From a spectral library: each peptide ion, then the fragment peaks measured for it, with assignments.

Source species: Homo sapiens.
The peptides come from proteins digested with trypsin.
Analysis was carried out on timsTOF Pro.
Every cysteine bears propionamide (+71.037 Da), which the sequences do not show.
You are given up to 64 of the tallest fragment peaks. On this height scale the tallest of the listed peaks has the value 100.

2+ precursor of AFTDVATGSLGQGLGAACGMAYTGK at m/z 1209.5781
283.142 19
305.183 28 y3
330.166 19
371.164 20
429.203 25
468.248 100 y4
469.240 23
506.258 17 a5
534.250 39 b5
539.282 62 y5
556.272 18
558.264 18
567.356 18
598.285 21 y12-H2O²⁺
605.294 35 b6
605.307 31
607.281 29 y12²⁺
644.314 19
671.325 19
688.329 47 b7-H2O
698.403 18
699.355 18
706.338 61 b7
727.341 37 y7
728.337 37 y15²⁺
814.384 24
817.425 19
828.463 17
832.373 20 b9-H2O
835.400 22
862.476 18
901.391 65 y8
904.386 18
923.480 23
940.925 19
943.473 17
945.457 27 b10-H2O
972.954 19
973.424 46
1007.019 19
1022.487 17
1037.525 31
1046.023 29
1096.941 22
1100.501 60 y11
1101.488 73
1130.532 20 b12-H2O
1148.546 26 b12
1150.475 23
1194.556 18
1194.574 25
1201.070 79 precursor-NH3²⁺
1202.592 33
1205.600 17 b13
1211.468 19
1211.517 37
1211.706 23
1270.548 18
1270.583 36 y13
1273.596 27
1446.726 20 b16
1447.727 25 b16 iso1
1455.667 28 y15
1456.700 18
Assignment confidence: secure, 99%

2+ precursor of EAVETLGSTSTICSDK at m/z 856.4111
254.157 5
319.200 7
342.130 6
344.178 6
349.174 11 y3
363.170 7
364.169 6
383.191 5
411.188 10 b4-H2O
429.206 10 b4
430.202 7
447.184 7
468.227 8
495.229 5
496.285 6
512.239 18 b5-H2O
514.255 5
523.217 43 y4
524.227 7
526.258 8
529.336 28
530.249 18 b5
548.289 6
575.243 5
579.325 5
600.372 9
607.306 6
609.310 6
612.299 6
625.317 32 b6-H2O
636.304 8 y5
636.382 7
643.326 26 b6
692.344 5
693.314 6
700.353 8 b7
737.381 7
738.347 7
739.337 7
807.425 7
808.424 10
822.430 6
824.381 21 y7
838.886 8
839.408 5
847.402 11 precursor-H2O²⁺
847.897 16 precursor-NH3²⁺
858.399 18
858.448 5
858.886 12
858.969 5
870.413 6 b9-H2O
876.453 7
925.430 20 y8
1012.470 21 y9
1051.475 6 y10-H2O
1069.484 100 y10
1116.517 5
1182.572 13 y11
1184.627 7
1271.658 9
1283.611 18 y12
1372.707 5
1412.659 17 y13
Assignment confidence: secure, 99%

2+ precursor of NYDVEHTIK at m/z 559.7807
216.066 5
233.092 7
249.098 6
250.122 34 a2
261.086 5 b2-NH3
267.106 5
308.172 5
330.159 6
332.140 8
334.186 8
350.145 11
361.245 14 y3
363.708 6 y6²⁺
393.144 10 b3
421.220 5 y7²⁺
453.210 6
467.230 13
479.204 5
480.288 5 y4-H2O
481.203 17 int(DVEH)
498.305 25 y4
502.757 14 y8²⁺
507.750 17
521.261 8
533.286 5
533.746 6
562.299 10
564.248 11
565.234 8
582.252 26
584.263 6
609.338 21 y5-H2O
614.294 5
619.325 5
627.349 36 y5
628.342 7
637.337 15
644.274 6
649.333 9
654.250 11
662.244 6
667.332 5
677.329 22
690.390 7
695.333 11
708.409 13 y6-H2O
726.415 56 y6
727.297 7
736.401 8
738.297 6
755.293 7
782.313 6
783.296 5
793.476 14
823.438 20 y7-H2O
824.427 12
833.377 5
841.442 100 y7
850.366 5
851.430 7
860.367 8
1004.506 10 y8
1014.488 17
1015.496 18
Assignment confidence: secure, 99%

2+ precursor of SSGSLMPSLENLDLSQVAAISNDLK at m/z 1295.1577
274.114 5
358.180 4
375.228 7 y3
390.193 4
396.190 5
403.194 4
414.202 7 b5-H2O
415.198 5
432.203 8
432.214 9 b5
452.213 6
454.204 4
470.225 7
487.258 8
489.261 19 y4
527.228 13
528.225 5
528.239 5
535.254 12 a6
537.264 6
545.241 35 b6-H2O
563.254 93 b6
564.250 23
564.267 5
576.298 100 y5
577.329 4
689.373 4
689.385 23 y6
747.339 6 b8
760.417 34 y7
764.432 5
799.405 4
831.450 34 y8
832.467 12
860.420 20 b9
862.436 5
903.370 4
908.447 4
930.527 16 y9
989.455 12 b10
990.456 12 b10 iso1
1014.033 67 y19²⁺
1074.418 4
1079.549 9 y20²⁺
1080.052 14 y20²⁺ iso1
1145.614 15 y11
1146.602 4
1158.021 6
1208.161 5
1208.623 7
1216.576 6
1216.596 4 b12
1252.065 5
1258.701 6 y12
1259.698 9 y12 iso1
1286.167 5 precursor-H2O²⁺
1286.645 26 precursor-NH3²⁺
1287.128 9
1289.128 5
1371.016 4
1373.726 13 y13
1374.724 13 y13 iso1
1444.666 6
1444.698 6 b14
Assignment confidence: secure, 99%